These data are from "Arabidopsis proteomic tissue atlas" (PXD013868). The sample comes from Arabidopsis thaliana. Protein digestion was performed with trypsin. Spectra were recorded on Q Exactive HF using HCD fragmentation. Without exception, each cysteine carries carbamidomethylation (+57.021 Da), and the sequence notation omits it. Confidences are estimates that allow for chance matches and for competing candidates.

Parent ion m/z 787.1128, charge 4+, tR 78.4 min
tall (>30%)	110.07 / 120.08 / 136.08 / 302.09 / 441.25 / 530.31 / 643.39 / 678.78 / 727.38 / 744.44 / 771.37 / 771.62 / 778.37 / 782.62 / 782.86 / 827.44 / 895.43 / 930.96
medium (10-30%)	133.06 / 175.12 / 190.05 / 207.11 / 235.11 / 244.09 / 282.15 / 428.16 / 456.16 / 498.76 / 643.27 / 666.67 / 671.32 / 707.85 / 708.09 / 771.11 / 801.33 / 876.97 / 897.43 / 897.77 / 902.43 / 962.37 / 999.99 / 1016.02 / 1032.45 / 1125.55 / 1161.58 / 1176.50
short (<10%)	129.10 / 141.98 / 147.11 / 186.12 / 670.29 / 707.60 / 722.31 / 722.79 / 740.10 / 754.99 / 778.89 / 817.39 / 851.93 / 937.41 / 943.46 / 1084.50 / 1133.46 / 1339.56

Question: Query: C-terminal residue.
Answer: Arginine (R)

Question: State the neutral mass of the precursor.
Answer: Taking the proton mass 1.00728 off the m/z and then multiplying by 4 gives 3144.422 Da.

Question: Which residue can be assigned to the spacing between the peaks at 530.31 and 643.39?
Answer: The interval measures 113.08 and matches leucine or isoleucine (L/I), residue mass 113.08.

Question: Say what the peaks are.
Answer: Imm-H at 110.07, prec-CH4SO++++ isotope at 771.37, y16++ at 895.43, prec-H2O++++ at 782.62, prec-NH3++++ at 782.86, b12++ at 678.78, y7 at 744.44, prec-CH4SO++++ 2nd isotope at 771.62, y6 at 643.39, y17++ at 930.96, y8++ at 441.25, Imm-F at 120.08, y5 at 530.31, b21+++ at 801.33, y25+++ isotope at 897.77, prec-CH4SO++++ at 771.11, b1 at 190.05, y1 at 175.12, b11++ at 643.27, y18+++ at 666.67, int(SF-CO) at 207.11, y25+++ at 897.43, b8 at 962.37, y9++ at 498.76, int(SF) at 235.11, y12++ at 671.32, b3 at 456.16, a3 at 428.16, y10 at 1125.55, b13++ at 722.31, y15++ at 851.93, b17-H2O++ at 937.41, b12-NH3 at 1339.56

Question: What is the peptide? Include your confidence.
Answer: (ac)-M(ox)EHGSFTNVSHASFTLSEEDHTLANAVR
Certainty: confident, 99%

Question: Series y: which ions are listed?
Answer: y1, y5, y6, y7, y8, y9, y10, y12, y15, y16, y17, y18 and y25.

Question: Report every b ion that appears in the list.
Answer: b1, b3, b8, b11, b12, b13 and b21.

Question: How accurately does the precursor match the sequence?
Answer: The mass error is +0.4 ppm, as the calculated m/z is 787.1124.